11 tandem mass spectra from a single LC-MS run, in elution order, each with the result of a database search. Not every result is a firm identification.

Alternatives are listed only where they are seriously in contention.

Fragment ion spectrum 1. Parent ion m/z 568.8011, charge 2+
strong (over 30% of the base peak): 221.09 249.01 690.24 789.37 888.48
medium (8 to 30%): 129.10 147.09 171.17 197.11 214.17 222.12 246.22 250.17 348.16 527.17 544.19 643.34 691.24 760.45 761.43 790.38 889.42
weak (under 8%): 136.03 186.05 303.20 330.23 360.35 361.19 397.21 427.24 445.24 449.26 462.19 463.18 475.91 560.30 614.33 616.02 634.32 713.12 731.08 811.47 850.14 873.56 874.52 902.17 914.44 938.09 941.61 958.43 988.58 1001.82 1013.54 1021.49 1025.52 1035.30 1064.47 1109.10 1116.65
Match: TFVVGGNTDVK (99%)
Modified residues: none; Calculated mass: 1135.5873 Da; Error: +0.3 ppm
Peak identities: 129.10 y(1)-H2O, 147.09 y(1), 221.09 a(2), 246.22 y(2), 249.01 b(2), 330.23 b(3)-H2O, 348.16 b(3), 361.19 y(3), 445.24 y(4)-NH3, 462.19 y(4), 690.24 y(7), 691.24 y(7) 13C, 789.37 y(8), 790.38 y(8) 13C, 888.48 y(9), 889.42 y(9) 13C

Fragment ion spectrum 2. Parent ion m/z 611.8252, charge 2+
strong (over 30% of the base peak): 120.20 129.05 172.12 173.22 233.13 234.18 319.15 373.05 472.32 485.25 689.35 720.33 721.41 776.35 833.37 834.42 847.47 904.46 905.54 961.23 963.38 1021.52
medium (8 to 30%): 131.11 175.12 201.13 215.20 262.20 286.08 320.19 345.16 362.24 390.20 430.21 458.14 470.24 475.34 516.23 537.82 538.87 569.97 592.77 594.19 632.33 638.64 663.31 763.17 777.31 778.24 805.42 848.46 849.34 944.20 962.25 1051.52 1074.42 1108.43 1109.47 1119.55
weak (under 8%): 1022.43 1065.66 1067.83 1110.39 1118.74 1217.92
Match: NGFALGSTIQSK (99%)
Modified residues: none; Calculated mass: 1221.6354 Da; Error: +0.4 ppm
Peak identities: 120.20 imm(F), 129.05 y(1)-H2O, 172.12 b(2), 234.18 y(2), 319.15 b(3), 345.16 y(3)-NH3, 362.24 y(3), 390.20 b(4), 475.34 y(4), 485.25 b(5)-H2O, 663.31 y(6), 720.33 y(7), 833.37 y(8), 834.42 y(8) 13C, 904.46 y(9), 1051.52 y(10)

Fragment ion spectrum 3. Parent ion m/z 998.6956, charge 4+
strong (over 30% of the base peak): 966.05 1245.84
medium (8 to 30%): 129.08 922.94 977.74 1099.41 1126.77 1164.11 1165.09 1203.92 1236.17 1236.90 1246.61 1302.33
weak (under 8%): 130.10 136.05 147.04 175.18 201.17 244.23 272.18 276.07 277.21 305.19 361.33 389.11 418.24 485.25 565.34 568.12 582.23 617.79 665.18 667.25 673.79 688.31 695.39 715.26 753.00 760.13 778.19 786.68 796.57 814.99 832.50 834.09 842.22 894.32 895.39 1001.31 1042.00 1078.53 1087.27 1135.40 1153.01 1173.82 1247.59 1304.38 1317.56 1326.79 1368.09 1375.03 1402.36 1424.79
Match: none found

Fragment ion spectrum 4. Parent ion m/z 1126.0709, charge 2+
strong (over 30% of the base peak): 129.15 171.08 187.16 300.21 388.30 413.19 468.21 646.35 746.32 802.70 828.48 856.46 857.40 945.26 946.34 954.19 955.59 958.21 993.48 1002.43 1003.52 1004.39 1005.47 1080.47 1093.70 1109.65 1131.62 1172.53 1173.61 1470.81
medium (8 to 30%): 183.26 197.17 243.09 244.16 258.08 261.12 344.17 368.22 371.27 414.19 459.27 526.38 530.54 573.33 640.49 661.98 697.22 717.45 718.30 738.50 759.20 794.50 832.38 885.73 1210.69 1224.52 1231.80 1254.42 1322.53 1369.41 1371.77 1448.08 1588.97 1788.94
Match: AVELLQEFAEQHPDNAAQIK (90%)
Modified residues: none; Calculated mass: 2250.1281 Da; Error: -0.4 ppm
Peak identities: 129.15 y(1)-H2O, 171.08 b(2), 243.09 y(2)-NH3, 300.21 b(3), 371.27 y(3)-NH3, 388.30 y(3), 413.19 b(4), 459.27 y(4), 526.38 b(5), 530.54 y(5), 759.20 y(7), 856.46 y(8), 857.40 y(8) 13C, 993.48 y(9)

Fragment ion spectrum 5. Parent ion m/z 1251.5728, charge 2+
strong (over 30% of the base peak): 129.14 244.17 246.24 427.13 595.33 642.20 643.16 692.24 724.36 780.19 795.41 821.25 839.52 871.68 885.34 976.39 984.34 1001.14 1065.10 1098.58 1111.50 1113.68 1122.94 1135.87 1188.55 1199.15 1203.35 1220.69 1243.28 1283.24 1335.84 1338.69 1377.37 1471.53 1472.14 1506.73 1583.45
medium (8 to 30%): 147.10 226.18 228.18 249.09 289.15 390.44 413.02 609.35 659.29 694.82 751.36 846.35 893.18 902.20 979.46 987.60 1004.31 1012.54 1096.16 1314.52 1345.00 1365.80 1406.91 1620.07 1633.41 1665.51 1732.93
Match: YLVEHQDVQAMWYFGSEQGSK (90%)
Modified residues: none; Calculated mass: 2501.1322 Da; Error: -0.4 ppm
Peak identities: 129.14 y(1)-H2O, 147.10 y(1), 249.09 a(2), 642.20 b(5), 692.24 y(7), 839.52 y(8), 885.34 b(7), 984.34 b(8), 1113.68 y(19)++, 1188.55 y(10), 1314.52 b(11), 1732.93 y(15)

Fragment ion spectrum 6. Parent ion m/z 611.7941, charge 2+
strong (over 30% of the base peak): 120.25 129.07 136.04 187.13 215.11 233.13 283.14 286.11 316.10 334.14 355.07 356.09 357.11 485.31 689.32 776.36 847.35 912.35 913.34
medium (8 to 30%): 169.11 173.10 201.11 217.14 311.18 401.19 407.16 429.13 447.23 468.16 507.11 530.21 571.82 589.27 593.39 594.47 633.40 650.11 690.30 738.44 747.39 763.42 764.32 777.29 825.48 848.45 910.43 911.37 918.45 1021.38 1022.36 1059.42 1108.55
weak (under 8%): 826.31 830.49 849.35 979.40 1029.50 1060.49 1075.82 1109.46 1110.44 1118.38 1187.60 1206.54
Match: YFSSMAEFLK (70%)
Peak identities: 120.25 imm(F), 129.07 y(1)-H2O, 283.14 a(2), 311.18 b(2), 407.16 y(3), 485.31 b(4), 530.21 y(9)++, 589.27 y(5)-H2O, 738.44 y(6), 825.48 y(7), 826.31 y(7) 13C, 912.35 y(8), 913.34 y(8) 13C, 1059.42 y(9), 1060.49 y(9) 13C

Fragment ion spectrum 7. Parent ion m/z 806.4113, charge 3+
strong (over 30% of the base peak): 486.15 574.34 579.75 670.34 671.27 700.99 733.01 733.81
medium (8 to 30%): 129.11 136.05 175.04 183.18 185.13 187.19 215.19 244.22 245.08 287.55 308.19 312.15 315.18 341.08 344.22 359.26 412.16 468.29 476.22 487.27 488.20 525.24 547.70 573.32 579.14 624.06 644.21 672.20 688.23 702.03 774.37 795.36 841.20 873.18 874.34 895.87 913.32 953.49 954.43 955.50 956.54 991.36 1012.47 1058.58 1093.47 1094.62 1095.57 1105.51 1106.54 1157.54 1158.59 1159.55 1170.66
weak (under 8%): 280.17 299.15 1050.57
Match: ASPSSVDPVIPPIPM(ox)NEPPPGFR (90%)
Modified residues: oxidation on M15; Calculated mass: 2416.2097 Da; Error: +1.0 ppm
Peak identities: 175.04 y(1), 315.18 a(4), 412.16 b(5)-H2O, 476.22 y(4), 573.32 y(5), 574.34 b(12)++, 579.75 y(10)++, 644.21 b(7), 670.34 y(6), 671.27 y(6) 13C, 733.01 y(13)++, 913.32 y(8), 953.49 b(10), 954.43 b(10) 13C, 1050.57 b(11), 1157.54 y(10), 1158.59 y(10) 13C

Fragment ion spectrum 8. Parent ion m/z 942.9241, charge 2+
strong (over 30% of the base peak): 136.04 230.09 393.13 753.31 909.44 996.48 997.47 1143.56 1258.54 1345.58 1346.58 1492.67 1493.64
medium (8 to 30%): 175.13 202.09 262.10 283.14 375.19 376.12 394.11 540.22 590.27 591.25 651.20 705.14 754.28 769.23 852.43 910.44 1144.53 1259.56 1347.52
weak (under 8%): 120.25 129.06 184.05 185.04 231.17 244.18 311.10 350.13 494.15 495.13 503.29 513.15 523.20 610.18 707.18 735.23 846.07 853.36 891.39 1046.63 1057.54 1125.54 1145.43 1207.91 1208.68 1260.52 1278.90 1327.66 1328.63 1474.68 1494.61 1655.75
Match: not identified

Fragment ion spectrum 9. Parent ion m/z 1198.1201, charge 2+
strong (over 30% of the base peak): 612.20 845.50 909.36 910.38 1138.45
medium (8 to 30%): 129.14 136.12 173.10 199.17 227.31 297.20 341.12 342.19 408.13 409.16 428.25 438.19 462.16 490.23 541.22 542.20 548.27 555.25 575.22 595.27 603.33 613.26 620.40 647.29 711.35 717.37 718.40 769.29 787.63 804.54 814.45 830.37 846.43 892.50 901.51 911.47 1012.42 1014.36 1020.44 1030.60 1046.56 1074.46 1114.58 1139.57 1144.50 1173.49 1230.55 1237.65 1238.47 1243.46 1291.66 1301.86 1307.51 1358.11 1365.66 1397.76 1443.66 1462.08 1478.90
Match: LLDFGGLSNLQVTQPTVGM(ox)NFK (99%)
Modified residues: oxidation on M19; Calculated mass: 2394.2253 Da; Error: +0.1 ppm
Peak identities: 129.14 y(1)-H2O, 199.17 a(2), 227.31 b(2), 342.19 b(3), 408.13 y(3), 555.25 y(4), 595.27 y(5)-NH3, 603.33 b(6), 612.20 y(5), 613.26 y(5) 13C, 711.35 y(6), 909.36 y(8), 910.38 y(8) 13C, 1030.60 b(10), 1138.45 y(10), 1139.57 y(10) 13C, 1237.65 y(11), 1238.47 y(11) 13C, 1365.66 y(12), 1478.90 y(13)

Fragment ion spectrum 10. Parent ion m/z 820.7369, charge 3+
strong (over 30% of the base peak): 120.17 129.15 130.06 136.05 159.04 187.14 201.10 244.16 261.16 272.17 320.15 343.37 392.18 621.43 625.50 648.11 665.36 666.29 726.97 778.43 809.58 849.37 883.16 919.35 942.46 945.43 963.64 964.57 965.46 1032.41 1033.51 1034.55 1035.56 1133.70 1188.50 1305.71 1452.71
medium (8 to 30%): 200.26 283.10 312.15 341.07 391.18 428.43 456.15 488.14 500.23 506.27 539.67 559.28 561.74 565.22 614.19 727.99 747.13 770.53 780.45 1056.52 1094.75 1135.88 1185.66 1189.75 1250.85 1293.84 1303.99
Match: none found

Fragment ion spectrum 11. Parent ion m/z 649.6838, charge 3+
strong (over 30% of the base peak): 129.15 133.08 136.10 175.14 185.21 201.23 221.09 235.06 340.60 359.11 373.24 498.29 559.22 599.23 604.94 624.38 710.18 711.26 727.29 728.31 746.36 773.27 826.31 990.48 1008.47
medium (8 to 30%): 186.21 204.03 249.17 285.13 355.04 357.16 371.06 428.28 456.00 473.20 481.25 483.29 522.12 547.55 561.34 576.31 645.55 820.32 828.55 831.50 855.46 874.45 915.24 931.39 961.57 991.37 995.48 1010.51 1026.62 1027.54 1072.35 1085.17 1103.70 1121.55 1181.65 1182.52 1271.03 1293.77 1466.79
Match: TFPHPELVSLVQTFFGK (99%)
Modified residues: none; Calculated mass: 1946.0302 Da; Error: -0.3 ppm
Peak identities: 204.03 y(2), 221.09 a(2), 249.17 b(2), 355.04 b(6)++, 481.25 y(4)-NH3, 483.29 b(4), 498.29 y(4), 561.34 b(10)++, 599.23 y(5), 727.29 y(6), 826.31 y(7), 990.48 b(9)-H2O, 991.37 b(9)-H2O 13C, 1008.47 b(9), 1026.62 y(9), 1121.55 b(10)

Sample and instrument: Organism of origin: Xenopus laevis. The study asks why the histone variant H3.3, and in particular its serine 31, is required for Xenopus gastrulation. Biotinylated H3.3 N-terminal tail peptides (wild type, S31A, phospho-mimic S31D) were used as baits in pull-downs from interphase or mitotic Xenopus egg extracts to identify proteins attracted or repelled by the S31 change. Sample details: material: egg extract; extract: biotinylated H3.3 N-terminal tail peptide pull-down, streptavidin beads. Digestion was done with trypsin. Recorded with HCD fragmentation (instrument: Orbitrap Fusion). Fragments were measured at unit resolution, so match them within 0.5 m/z.